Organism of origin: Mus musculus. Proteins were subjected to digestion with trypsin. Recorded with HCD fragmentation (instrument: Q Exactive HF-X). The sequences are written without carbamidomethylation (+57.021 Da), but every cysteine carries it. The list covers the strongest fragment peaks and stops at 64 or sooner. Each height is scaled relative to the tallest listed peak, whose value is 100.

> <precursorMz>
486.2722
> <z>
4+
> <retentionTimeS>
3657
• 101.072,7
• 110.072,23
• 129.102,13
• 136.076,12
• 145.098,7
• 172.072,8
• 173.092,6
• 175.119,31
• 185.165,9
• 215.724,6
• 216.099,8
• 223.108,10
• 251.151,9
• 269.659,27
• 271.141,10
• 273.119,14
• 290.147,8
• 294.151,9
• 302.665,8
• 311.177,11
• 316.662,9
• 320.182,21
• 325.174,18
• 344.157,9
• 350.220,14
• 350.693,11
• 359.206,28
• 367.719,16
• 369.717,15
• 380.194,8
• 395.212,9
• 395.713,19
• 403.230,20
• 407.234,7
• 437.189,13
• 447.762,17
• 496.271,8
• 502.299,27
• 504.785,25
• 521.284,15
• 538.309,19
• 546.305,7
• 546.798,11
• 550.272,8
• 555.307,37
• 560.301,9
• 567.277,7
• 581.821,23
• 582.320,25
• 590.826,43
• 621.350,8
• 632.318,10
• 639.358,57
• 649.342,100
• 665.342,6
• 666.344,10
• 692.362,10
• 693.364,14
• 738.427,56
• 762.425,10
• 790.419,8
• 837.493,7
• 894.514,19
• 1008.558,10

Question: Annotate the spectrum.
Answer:
ion	m/z
imm(Q)	101.072
imm(H)	110.072
int AT-CO	145.098
int GN	172.072
int AT	173.092
y1	175.119
a2	185.165
int TN	216.099
int IH	251.151
int NGV	271.141
y2-NH3	273.119
y2	290.147
y5-H2O²⁺	311.177
b6-NH3²⁺	316.662
y5²⁺	320.182
b6²⁺	325.174
int ATNG	344.157
b3	350.220
y6²⁺	369.717
y3	403.230
int HGNQ	437.189
y8²⁺	447.762
y9-NH3²⁺	496.271
y4	502.299
y9²⁺	504.785
b5	521.284
y10-H2O²⁺	546.305
y10-NH3²⁺	546.798
y10²⁺	555.307
y11-H2O²⁺	581.821
y11-H2O²⁺ M+1	582.320
y11²⁺	590.826
y5-H2O	621.350
b6-NH3	632.318
y5	639.358
b6	649.342
y6	738.427
b7	762.425
y7	837.493
y8	894.514
y9	1008.558

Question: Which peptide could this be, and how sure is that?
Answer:
* VIHGNQIATNGVVHVIDR (almost certain, 99%)

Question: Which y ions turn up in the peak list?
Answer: y1, y2, y3, y4, y5, y6, y7, y8, y9, y10 and y11.

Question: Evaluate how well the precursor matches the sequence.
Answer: The computed m/z is 486.2709; the error is therefore +2.7 ppm.

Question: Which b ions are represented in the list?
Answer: b3, b5, b6 and b7.

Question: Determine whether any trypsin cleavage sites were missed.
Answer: No, none.